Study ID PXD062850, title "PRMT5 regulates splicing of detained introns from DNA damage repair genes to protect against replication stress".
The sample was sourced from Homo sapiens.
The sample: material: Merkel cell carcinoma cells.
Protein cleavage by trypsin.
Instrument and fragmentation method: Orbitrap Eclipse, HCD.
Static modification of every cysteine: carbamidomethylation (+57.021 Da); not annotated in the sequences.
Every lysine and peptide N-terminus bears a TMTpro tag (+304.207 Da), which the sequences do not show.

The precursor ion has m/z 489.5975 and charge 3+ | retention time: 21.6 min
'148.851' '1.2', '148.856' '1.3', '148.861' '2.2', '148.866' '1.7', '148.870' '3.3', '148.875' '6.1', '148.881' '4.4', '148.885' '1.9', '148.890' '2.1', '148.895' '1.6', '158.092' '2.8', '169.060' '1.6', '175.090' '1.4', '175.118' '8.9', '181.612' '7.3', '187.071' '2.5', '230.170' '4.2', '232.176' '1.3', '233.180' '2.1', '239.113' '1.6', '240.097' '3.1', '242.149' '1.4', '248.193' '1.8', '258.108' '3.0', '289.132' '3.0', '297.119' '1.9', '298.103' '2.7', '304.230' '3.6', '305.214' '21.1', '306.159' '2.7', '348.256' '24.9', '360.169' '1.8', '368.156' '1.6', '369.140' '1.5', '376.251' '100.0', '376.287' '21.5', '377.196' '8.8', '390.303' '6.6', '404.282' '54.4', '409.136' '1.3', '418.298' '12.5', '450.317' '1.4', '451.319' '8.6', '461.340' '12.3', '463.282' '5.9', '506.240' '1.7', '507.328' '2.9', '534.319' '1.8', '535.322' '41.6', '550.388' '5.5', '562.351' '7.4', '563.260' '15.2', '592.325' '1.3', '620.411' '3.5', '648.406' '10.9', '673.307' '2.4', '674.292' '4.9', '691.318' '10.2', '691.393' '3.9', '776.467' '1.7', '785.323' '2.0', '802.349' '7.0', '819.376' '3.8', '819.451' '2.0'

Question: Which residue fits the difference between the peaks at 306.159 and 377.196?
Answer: The gap comes to 71.037. The residue that fits is alanine (A), residue mass 71.037.

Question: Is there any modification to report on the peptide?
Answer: No, there is none to report.

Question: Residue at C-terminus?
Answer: That is arginine (R).

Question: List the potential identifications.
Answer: VMLQQGEAMR - 99%

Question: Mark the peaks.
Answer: 158.092: y1-NH3 | 169.060: internal-GE-H2O | 175.118: y1 | 187.071: internal-GE | 240.097: internal-GEA-H2O | 242.149: internal-LQ | 258.108: internal-GEA | 289.132: y2-NH3 | 305.214: tag ion | 306.159: y2 | 360.169: y3-NH3 | 376.287: a1 | 377.196: y3 | 404.282: b1 | 506.240: y4 | 507.328: a2 | 535.322: b2 | 563.260: y5 | 620.411: a3 | 648.406: b3 | 673.307: y6-H2O | 674.292: y6-NH3 | 691.318: y6 | 776.467: b4 | 802.349: y7-NH3 | 819.376: y7

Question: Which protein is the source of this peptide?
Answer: RanBP-type and C3HC4-type zinc finger-containing protein 1 (RBCK1, Q9BYM8), residues 437 to 446.

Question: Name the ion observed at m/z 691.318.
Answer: That peak, m/z 691.318, is y6: the last 6 residues (QGEAMR), charge 1+.

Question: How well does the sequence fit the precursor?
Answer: Calculated m/z: 489.5975; error: +0.1 ppm.

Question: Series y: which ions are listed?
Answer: y1, y2, y3, y4, y5, y6 and y7.